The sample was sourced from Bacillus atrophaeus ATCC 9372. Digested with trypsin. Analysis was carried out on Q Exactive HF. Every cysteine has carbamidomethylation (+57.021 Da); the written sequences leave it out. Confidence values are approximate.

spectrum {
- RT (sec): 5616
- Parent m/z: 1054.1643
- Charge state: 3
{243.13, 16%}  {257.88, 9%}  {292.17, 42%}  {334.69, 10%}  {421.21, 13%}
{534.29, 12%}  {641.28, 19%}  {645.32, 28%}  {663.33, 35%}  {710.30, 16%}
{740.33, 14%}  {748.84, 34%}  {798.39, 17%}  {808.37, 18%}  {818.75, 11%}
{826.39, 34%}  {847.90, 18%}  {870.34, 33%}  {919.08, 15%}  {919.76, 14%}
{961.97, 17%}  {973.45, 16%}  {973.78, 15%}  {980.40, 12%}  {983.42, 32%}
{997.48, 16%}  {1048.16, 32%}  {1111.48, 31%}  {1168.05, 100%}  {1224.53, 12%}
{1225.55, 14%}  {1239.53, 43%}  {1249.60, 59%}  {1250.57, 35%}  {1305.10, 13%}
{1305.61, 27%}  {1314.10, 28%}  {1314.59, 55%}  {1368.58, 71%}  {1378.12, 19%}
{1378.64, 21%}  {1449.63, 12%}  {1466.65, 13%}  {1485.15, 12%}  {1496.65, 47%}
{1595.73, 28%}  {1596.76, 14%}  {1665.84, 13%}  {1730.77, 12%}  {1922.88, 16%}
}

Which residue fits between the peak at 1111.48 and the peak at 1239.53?
The match is glutamine (Q): gap 128.05, residue mass 128.06.

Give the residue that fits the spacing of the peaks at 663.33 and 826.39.
Here the gap is 163.06, a match for tyrosine (Y) with its residue mass of 163.06.

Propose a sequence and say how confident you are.
- ELYKEYPDEAIDVVKEQQLCEQYDR	99%

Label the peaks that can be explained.
710.30 -> y5 | 870.34 -> y6 | 983.42 -> y7 | 1111.48 -> y8 | 1239.53 -> y9 | 1368.58 -> y10 | 1496.65 -> y11 | 748.84 -> y11 2+ | 1595.73 -> y12 | 798.39 -> y12 2+ | 847.90 -> y13 2+ | 961.97 -> y15 2+ | 997.48 -> y16 2+ | 1168.05 -> y19 2+ | 1249.60 -> y20 2+ | 1314.10 -> y21 2+ | 1378.12 -> y22 2+ | 973.45 -> y23 3+ | 243.13 -> b2 | 534.29 -> b4 | 663.33 -> b5 | 826.39 -> b6 | 1466.65 -> b12 | 740.33 -> y11-NH3 2+ | 1305.10 -> y21-H2O 2+ | 1305.61 -> y21-NH3 2+ | 645.32 -> b5-H2O | 808.37 -> b6-H2O | 1449.63 -> b12-NH3 | 1485.15 -> b24-NH3 2+ | 1048.16 -> prec-H2O 3+ | 292.17 -> internal YK | 421.21 -> internal YKE | 641.28 -> internal PDEAID | 1314.59 -> y21 2+ iso1